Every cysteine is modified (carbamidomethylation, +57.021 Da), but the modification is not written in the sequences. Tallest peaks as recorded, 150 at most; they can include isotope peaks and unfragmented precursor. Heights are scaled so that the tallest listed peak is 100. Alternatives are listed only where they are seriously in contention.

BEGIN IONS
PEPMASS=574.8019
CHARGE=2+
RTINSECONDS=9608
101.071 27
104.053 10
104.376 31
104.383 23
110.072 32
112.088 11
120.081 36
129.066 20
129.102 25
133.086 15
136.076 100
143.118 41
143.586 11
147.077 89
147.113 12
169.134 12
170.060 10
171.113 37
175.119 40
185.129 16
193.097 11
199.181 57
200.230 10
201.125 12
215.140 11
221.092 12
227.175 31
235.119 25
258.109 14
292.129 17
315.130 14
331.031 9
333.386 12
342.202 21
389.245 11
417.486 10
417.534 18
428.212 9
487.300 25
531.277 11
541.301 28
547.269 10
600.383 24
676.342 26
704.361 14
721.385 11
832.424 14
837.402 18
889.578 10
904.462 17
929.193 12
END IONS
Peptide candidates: {"LLDAAGYQAVAG": 0.99}
Mods: none
Precursor error: +1.7 ppm
Explained intensity: 40%
Cleavages seen: 6 of 11
Protein: Glycine cleavage system H protein (gcvH, A0ABR4RM29)
Protein's organism: Bordetella bronchiseptica
Neutral mass: 1147.589 Da
Peak identities:
m/z 136.08: imm Y
m/z 147.08: y2
m/z 199.18: a2
m/z 227.18: b2
m/z 541.30: b6
m/z 101.07: imm Q
m/z 342.20: b3
m/z 129.07: y2-H2O
m/z 292.13: AGY internal
m/z 832.42: b8
m/z 258.11: DAA internal
m/z 315.13: DAAG internal
m/z 704.36: b7
m/z 428.21: y5-NH3

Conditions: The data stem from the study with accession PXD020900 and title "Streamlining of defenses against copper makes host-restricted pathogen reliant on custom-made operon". Organism: Bordetella bronchiseptica. Sample details: material: cells; medium: Stainer-Scholte medium. The digest was prepared with trypsin. Mass spectrometer used: Q Exactive.